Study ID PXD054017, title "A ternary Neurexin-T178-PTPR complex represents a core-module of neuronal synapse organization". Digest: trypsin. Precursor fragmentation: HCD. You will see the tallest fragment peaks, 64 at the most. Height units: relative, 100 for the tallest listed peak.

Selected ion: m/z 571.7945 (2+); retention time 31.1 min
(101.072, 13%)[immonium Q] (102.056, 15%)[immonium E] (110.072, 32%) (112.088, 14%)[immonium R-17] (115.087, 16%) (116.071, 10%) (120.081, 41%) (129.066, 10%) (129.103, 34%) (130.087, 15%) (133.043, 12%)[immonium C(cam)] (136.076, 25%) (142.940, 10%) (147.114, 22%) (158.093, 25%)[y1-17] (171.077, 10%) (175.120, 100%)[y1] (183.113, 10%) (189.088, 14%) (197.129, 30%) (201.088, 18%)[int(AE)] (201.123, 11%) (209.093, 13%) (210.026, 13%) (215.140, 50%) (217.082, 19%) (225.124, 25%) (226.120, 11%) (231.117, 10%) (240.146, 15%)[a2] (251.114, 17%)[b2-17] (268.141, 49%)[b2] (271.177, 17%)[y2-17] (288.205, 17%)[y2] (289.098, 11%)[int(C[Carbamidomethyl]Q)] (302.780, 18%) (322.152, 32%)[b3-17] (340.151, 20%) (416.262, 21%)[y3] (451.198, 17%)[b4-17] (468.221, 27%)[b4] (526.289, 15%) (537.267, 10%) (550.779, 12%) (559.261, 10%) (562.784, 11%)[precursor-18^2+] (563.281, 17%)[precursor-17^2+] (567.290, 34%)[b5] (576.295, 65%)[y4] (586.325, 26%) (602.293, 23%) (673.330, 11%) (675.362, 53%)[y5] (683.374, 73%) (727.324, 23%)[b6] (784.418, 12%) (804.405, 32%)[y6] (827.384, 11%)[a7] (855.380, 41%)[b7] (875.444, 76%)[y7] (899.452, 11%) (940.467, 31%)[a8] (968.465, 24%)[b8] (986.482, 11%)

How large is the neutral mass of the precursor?
1141.574 Da, where the mass equals 2 times (m/z − 1.00728).

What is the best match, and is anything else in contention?
- [Gln->pyro-Glu]-QRAEVC[Carbamidomethyl]QLR | very high, 99%

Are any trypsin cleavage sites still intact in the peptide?
The chain stayed uncut after R2, which makes 1.